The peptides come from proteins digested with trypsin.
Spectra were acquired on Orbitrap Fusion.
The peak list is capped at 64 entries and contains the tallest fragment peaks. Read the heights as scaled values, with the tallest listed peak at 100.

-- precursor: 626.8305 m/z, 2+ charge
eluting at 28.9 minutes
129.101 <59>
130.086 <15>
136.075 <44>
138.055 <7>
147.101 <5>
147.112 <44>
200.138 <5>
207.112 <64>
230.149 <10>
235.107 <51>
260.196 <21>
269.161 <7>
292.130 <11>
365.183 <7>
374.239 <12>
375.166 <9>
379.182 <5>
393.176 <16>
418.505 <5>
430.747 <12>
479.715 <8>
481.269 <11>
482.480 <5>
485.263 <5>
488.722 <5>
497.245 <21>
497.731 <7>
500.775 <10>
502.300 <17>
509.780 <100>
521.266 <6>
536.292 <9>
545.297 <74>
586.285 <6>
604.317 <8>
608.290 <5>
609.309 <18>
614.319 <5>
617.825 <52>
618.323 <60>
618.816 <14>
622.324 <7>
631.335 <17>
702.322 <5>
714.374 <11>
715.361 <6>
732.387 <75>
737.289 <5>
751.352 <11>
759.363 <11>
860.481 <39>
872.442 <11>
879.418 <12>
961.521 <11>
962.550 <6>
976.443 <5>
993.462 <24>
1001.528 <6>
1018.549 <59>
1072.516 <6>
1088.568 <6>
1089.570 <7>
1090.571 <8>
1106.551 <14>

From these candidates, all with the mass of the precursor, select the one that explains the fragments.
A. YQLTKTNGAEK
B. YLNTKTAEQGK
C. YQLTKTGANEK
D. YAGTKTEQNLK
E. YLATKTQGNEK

YAGTKTEQNLK, candidate D. Match counts for b and y ions: 7 for A, 4 for B, 7 for C, 24 for D and 4 for E.

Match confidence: 0.99
Annotated peaks:
- 147.112: y1
- 260.196: y2
- 374.239: y3
- 502.300: y4
- 631.335: y5
- 732.387: y6
- 860.481: y7
- 430.747: y7²⁺
- 961.521: y8
- 481.269: y8²⁺
- 1018.549: y9
- 509.780: y9²⁺
- 1089.570: y10
- 545.297: y10²⁺
- 235.107: b2
- 292.130: b3
- 393.176: b4
- 521.266: b5
- 622.324: b6
- 751.352: b7
- 879.418: b8
- 993.462: b9
- 497.245: b9²⁺
- 1106.551: b10
- 129.101: y1-H2O
- 130.086: y1-NH3
- 485.263: y4-NH3
- 614.319: y5-NH3
- 714.374: y6-H2O
- 715.361: y6-NH3
- 1001.528: y9-NH3
- 500.775: y9-H2O²⁺
- 536.292: y10-H2O²⁺
- 375.166: b4-H2O
- 604.317: b6-H2O
- 976.443: b9-NH3
- 488.722: b9-NH3²⁺
- 207.112: a2
- 365.183: a4
- 617.825: prec-H2O²⁺
- 618.323: prec-NH3²⁺
- 230.149: int TK
- 136.075: immonium Y
- 1090.571: y10+i